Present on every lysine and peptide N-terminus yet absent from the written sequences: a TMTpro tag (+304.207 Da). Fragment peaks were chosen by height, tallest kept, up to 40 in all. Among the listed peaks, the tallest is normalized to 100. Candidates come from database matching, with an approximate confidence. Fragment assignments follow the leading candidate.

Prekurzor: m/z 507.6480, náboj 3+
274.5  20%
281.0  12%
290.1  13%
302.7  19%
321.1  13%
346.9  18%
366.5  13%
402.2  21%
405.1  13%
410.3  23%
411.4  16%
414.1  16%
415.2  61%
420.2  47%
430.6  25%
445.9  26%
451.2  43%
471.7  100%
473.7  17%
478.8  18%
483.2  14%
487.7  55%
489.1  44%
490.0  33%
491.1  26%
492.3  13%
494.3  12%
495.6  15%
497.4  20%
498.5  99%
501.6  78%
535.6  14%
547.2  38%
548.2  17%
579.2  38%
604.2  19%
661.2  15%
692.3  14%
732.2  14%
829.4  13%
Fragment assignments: y2^2 290.1, y3^2 346.9, b5^2 366.5, b6^2 415.2, y1 451.2, b7^2 471.7, precursor-H2O^3 501.6, b8^2 535.6, y2 579.2, b3 604.2, y3 692.3, b5 732.2, b6 829.4
Best candidate: ADLAGPLQK [firm]
Molecular formula: C56[13C]14H119N13[15N]4O19
Calculated monoisotopic mass: 1519.9219 Da
Matched intensity: 39%
Backbone bonds with an ion: 5 of 8
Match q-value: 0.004
Organism: Homo sapiens
Neutral mass: 1519.922 Da
Termini: one end was not made by the enzyme

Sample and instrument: Species sampled: Homo sapiens. Experimental condition: strain: THP-1; material: cells, anti-FLAG immunoprecipitate; treatment: anti-FLAG pull-down; mixed bait: parental, FLAG-KANSL2, FLAG-KANSL3, FLAG-KAT8. The sample was digested using trypsin. Mass spectrometer Orbitrap Fusion Lumos, fragmentation CID. Fragment tolerance: 0.5 m/z.